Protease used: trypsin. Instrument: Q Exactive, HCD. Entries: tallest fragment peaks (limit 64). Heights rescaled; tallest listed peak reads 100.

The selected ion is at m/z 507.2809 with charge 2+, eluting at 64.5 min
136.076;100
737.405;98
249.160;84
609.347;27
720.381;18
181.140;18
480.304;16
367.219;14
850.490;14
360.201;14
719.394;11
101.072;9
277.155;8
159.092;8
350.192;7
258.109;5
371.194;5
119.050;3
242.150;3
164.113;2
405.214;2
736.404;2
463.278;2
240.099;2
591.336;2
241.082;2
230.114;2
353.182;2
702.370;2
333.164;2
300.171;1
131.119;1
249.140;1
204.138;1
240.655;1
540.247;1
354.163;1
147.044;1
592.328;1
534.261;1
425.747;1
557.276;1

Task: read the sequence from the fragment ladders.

With a charge of 2+, the precursor at m/z 507.2809 amounts to 1012.547 Da as a neutral molecule.

Stepping through the y ions from the C-terminus, beginning from water plus a proton (19.018):
y1 181.140: +162.122 = R(+6.02)
y2 367.219: +186.079 = W
y3 480.304: +113.085 = L/I
y4 609.347: +129.043 = E
y5 737.405: +128.058 = Q
y6 850.490: +113.085 = L/I
Delta (MH+ - last y): 163.06 = Y

We read the b series from the N-terminus, starting from a proton (1.007):
b2 277.155: +276.148 = a gap consistent with L/I + Y
b3 405.214: +128.059 = Q
b4 534.261: +129.047 = E
From the last b ion to the whole peptide (MH+ - H2O): 461.28 = a gap of unknown composition

Sequence matched: YIQELWR(+6) (theoretical mass 1012.544 Da). Note that the steps do not separate L from I.

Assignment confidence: very high
Fragment annotation: 101.072 [immonium Q], 136.076 [immonium Y], 159.092 [immonium W], 164.113 [y(1)-NH3], 181.140 [y(1)], 230.114 [internal QE-CO], 240.099 [internal QE-H2O], 242.150 [internal IQ], 249.160 [a(2)], 258.109 [internal QE], 277.155 [b(2)], 300.171 [internal LW], 350.192 [y(2)-NH3], 353.182 [internal IQE-H2O], 360.201 [y(5)-H2O++], 367.219 [y(2)], 371.194 [internal IQE], 405.214 [b(3)], 425.747 [y(6)++], 463.278 [y(3)-NH3], 480.304 [y(3)], 534.261 [b(4)], 557.276 [internal QELW], 591.336 [y(4)-H2O], 609.347 [y(4)], 719.394 [y(5)-H2O], 720.381 [y(5)-NH3], 737.405 [y(5)], 850.490 [y(6)]